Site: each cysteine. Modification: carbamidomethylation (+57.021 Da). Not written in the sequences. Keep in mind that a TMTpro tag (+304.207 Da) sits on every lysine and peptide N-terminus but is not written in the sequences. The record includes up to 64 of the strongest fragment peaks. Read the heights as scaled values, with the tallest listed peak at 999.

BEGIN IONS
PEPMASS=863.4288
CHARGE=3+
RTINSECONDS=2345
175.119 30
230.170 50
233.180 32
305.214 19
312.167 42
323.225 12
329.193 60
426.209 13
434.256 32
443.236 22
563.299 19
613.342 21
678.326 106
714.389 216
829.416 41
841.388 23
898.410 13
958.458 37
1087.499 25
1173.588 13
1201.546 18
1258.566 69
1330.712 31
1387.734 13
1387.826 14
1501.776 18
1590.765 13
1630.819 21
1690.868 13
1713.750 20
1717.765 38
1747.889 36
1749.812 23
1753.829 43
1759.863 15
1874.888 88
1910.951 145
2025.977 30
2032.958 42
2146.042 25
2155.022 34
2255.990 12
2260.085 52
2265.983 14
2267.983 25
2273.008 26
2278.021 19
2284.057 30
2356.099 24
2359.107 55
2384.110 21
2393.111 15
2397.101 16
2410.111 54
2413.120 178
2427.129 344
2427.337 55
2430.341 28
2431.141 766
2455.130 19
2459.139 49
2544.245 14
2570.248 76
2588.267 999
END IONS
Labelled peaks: {"175.119": "y1", "305.214": "cleaved tag", "312.167": "y3-NH3", "329.193": "y3", "426.209": "y4-NH3", "434.256": "b1", "443.236": "y4", "563.299": "b2", "613.342": "y6", "678.326": "b3", "714.389": "y7", "829.416": "y8", "841.388": "b4", "898.410": "b5", "958.458": "y9", "1087.499": "y10", "1201.546": "y11", "1258.566": "y12", "1330.712": "b6", "1387.734": "b7", "1501.776": "b8", "1630.819": "b9", "1690.868": "y13", "1747.889": "y14", "1759.863": "b10", "1874.888": "b11", "1910.951": "y15", "2025.977": "y16", "2032.958": "b13", "2146.042": "b14", "2155.022": "y17", "2260.085": "b15", "2588.267": "precursor"}
Matches:
  EEDYGKGNEEDTGLNPGR, probability 0.99
PTMs: only the fixed ones; Mass error: -0.1 ppm; Explained intensity: 53%; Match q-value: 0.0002; Protein match: Receptor-type tyrosine-protein phosphatase zeta (Ptprz1, F1LMY3); Location: 430-447; Taxon: Rattus norvegicus

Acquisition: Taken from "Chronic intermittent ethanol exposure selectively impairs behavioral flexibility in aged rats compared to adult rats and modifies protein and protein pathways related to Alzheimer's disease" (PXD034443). organism=Rattus norvegicus. Recorded for this sample: material: hippocampus; time: aged (70 weeks old at start); tmt mix: ethanol gavage and water gavage rats; fraction: 7. Cleaved with trypsin. Acquisition was done on Q Exactive HF.